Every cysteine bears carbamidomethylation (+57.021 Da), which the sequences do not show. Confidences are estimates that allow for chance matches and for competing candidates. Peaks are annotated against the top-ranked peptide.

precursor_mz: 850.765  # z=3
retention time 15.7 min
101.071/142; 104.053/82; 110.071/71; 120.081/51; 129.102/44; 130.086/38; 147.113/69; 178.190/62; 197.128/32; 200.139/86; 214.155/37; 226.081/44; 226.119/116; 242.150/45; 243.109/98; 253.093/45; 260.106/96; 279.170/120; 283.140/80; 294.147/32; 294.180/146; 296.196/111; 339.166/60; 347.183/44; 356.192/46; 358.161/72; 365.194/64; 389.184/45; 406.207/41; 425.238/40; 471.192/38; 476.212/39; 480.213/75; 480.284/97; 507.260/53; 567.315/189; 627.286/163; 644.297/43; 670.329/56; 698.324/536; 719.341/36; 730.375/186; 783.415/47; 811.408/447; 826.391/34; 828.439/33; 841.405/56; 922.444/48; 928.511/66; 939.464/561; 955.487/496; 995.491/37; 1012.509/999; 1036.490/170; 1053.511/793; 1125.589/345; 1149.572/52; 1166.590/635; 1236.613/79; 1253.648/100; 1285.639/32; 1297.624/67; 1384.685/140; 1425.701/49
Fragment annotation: 147.11 is y1 +K, 294.18 is y2 +F, 197.13 is y3^2 +V, 480.28 is y4 +S, 567.32 is y5 +S, 730.38 is y6 +Y, 955.49 is y8 +PQ, 1012.51 is y9 +G, 1125.59 is y10 +I, 1253.65 is y11 +Q, 1384.69 is y12 +M, 365.19 is b3 +NLH, 480.21 is b4 +D, 627.29 is b5 +F, 698.32 is b6 +A, 811.41 is b7 +L, 406.21 is b7^2, 939.46 is b8 +Q, 1053.51 is b9 +N, 1166.59 is b10 +L, 1297.62 is b11 +M, 1425.70 is b12 +Q, 129.10 is y1-18, 130.09 is y1-17, 841.41 is y7-17, 995.49 is y9-17, 1236.61 is y11-17, 347.18 is b3-18, 922.44 is b8-17, 1036.49 is b9-17, 1149.57 is b10-17, 200.14 is a2, 670.33 is a6, 783.42 is a7, 214.16 is internal LQ-28, 226.12 is internal PQ, 242.15 is internal LQ, 243.11 is internal QN, 253.09 is internal HD, 260.11 is internal MQ, 283.14 is internal GPQ, 356.19 is internal LQN, 389.18 is internal PQY, 476.21 is internal PQYS, 101.07 is imm. Q, 104.05 is imm. M, 110.07 is imm. H, 120.08 is imm. F
Interpretation: NLHDFALQNLMQIGPQYSSVFK
Match confidence: high
Mods: none; Chemical formula: C116H176N30O33S; Share of listed intensity explained: 90%; Backbone bonds with an ion: 18 of 21; Residues whose order the peaks leave open: N1-H3, P15-Q16

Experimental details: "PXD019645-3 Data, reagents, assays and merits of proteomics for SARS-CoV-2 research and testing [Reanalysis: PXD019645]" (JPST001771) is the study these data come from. Sample details: material: cells. The proteins had been digested by trypsin. The peptides were measured on Orbitrap Fusion Lumos.